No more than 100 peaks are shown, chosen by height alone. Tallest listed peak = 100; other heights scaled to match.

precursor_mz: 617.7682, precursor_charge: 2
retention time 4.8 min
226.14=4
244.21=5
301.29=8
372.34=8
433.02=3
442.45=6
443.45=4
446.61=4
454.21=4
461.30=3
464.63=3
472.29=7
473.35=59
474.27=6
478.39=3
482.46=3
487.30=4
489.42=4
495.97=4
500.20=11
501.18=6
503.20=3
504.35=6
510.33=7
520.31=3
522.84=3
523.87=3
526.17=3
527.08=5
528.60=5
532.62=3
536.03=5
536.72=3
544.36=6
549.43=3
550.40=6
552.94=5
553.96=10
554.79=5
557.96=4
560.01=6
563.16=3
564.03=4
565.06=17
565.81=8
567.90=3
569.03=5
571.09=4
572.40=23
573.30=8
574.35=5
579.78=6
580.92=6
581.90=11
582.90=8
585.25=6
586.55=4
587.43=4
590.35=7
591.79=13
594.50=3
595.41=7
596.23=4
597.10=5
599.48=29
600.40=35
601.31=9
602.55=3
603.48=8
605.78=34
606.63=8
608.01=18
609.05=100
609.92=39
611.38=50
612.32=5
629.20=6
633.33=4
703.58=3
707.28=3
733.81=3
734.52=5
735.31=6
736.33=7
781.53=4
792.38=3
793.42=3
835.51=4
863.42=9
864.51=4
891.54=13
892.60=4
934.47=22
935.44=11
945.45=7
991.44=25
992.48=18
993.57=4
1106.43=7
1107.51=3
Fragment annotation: 244.21 (y2+), 301.29 (y3+), 372.34 (y4+), 473.35 (y9++), 735.31 (b5+), 792.38 (b6+), 863.42 (b7+), 934.47 (b8+), 991.44 (b9+), 611.38 (y7-H2O+), 609.05 (p-H2O++), 864.51 (b7+ iso1), 935.44 (b8+ iso1), 992.48 (b9+ iso1)
Putative IDs:
1. C[Carbamidomethyl]EC[Carbamidomethyl]REGAAGPK	0.99
Intensity explained: 35%
Cleavages seen: 6 of 10
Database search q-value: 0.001
Precursor neutral mass: 1233.522 Da
Peptide ends: one end was not made by the enzyme
Order taken from the database: C1-E2, C3-E5, P10-K11

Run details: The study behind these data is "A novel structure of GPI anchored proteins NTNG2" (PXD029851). The sample material stems from Homo sapiens. Conditions of this sample: strain: Expi293F; material: purified protein from PI-PLC-released cell supernatant; genotype: transient expression of HA-NTNG2; extract: HA affinity purification, in-gel chymotrypsin digest. Proteolysis: chymotrypsin. The data come from LTQ Orbitrap Velos. Fragments were measured at unit resolution, so match them within 0.5 m/z.